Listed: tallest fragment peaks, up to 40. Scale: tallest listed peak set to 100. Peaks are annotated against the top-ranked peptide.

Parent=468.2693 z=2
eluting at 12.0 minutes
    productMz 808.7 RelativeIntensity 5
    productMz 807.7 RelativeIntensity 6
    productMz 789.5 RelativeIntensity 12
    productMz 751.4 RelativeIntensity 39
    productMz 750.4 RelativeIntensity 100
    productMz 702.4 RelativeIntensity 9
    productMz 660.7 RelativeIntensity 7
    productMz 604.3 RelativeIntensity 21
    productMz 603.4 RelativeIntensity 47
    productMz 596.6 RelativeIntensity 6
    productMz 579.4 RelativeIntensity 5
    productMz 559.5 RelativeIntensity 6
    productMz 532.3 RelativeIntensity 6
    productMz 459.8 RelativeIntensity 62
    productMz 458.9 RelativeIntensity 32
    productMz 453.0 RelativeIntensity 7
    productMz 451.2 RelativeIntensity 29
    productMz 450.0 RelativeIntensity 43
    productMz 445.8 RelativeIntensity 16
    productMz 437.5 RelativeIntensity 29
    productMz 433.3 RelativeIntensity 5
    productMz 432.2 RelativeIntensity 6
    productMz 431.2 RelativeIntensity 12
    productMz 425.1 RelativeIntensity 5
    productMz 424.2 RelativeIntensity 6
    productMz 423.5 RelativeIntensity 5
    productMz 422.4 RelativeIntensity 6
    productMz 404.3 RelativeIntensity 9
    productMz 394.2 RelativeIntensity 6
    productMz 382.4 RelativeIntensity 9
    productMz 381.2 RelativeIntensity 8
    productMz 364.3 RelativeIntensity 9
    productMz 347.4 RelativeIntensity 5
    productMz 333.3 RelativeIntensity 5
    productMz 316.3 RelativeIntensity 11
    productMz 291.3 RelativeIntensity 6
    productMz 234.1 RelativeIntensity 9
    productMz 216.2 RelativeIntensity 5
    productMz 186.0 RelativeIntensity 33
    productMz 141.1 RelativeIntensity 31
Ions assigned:
186.0 b1
216.2 y2-H2O
234.1 y2
316.3 b2-NH3
333.3 b2
347.4 y3
404.3 b3
458.9 precursor-H2O²⁺
532.3 y5
603.4 y6
604.3 y6+i
702.4 b6
750.4 y7
751.4 y7+i
789.5 b7
Best candidate: [Carbamidomethyl]-KFANALSK (good, 90%)
Chemical formula: C42H70N12O12; Backbone bonds with an ion: 6 of 7; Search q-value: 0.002; Protein: 6-phosphofructo-2-kinase/fructose-2, 6-biphosphatase 3 splice variant 2 (Pfkfb3, A7UAK5); Location: 277-284; Species: Mus musculus; Neutral mass: 934.524 Da; Residues the ladder does not order: N4-A5

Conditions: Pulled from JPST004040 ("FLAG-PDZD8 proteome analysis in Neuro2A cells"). The sample was prepared from Mus musculus. Sample details: strain: Neuro2A; material: cells; extract: anti-FLAG immunoprecipitate, SDS-PAGE gel. enzyme=trypsin. Instrument = LTQ Orbitrap; fragmentation = CID. Low-resolution MS/MS; allow 0.5 m/z on fragment masses.